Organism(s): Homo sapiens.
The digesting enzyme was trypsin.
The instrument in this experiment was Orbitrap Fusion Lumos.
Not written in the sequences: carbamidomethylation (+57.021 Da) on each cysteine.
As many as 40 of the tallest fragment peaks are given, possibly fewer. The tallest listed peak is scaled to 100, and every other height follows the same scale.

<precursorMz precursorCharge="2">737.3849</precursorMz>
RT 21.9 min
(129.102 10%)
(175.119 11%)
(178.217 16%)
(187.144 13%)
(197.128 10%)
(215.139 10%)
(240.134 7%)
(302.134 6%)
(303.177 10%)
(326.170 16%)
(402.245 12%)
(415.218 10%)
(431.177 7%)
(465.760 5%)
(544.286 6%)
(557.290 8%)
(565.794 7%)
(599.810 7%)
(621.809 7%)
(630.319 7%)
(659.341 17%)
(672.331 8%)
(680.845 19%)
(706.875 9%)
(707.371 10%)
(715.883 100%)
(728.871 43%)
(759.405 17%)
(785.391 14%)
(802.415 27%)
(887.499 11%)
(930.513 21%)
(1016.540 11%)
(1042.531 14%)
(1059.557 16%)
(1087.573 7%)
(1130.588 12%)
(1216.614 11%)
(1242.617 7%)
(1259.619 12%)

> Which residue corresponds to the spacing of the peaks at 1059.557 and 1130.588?
The spacing comes out at 71.031. That corresponds to alanine (A), residue mass 71.037.

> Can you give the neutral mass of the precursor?
1472.755 Da, calculated as (m/z − 1.00728) × 2.

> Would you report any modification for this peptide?
Yes; citrullination on R9.

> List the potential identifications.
{"ITEAEKNER[+0.9840]VQR": "high", "ITEAEKN[+0.9840]ERVQR": "very low"}
The peaks do not settle the modification site.

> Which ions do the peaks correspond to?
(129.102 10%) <?>
(175.119 11%) <y1>
(178.217 16%) <?>
(187.144 13%) <a2>
(197.128 10%) <b2-H2O>
(215.139 10%) <b2>
(240.134 7%) <?>
(302.134 6%) <internal TEA>
(303.177 10%) <y2>
(326.170 16%) <b3-H2O>
(402.245 12%) <y3>
(415.218 10%) <b4>
(431.177 7%) <internal TEAE>
(465.760 5%) <y7^2>
(544.286 6%) <?>
(557.290 8%) <y9-NH3^2>
(565.794 7%) <y9^2>
(599.810 7%) <?>
(621.809 7%) <y10-NH3^2>
(630.319 7%) <y10^2>
(659.341 17%) <?>
(672.331 8%) <y11-NH3^2>
(680.845 19%) <y11^2>
(706.875 9%) <?>
(707.371 10%) <?>
(715.883 100%) <?>
(728.871 43%) <precursor-NH3^2>
(759.405 17%) <?>
(785.391 14%) <y6-NH3>
(802.415 27%) <y6>
(887.499 11%) <?>
(930.513 21%) <y7>
(1016.540 11%) <?>
(1042.531 14%) <y8-NH3>
(1059.557 16%) <y8>
(1087.573 7%) <?>
(1130.588 12%) <y9>
(1216.614 11%) <?>
(1242.617 7%) <y10-NH3>
(1259.619 12%) <y10>

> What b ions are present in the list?
b2 and b4.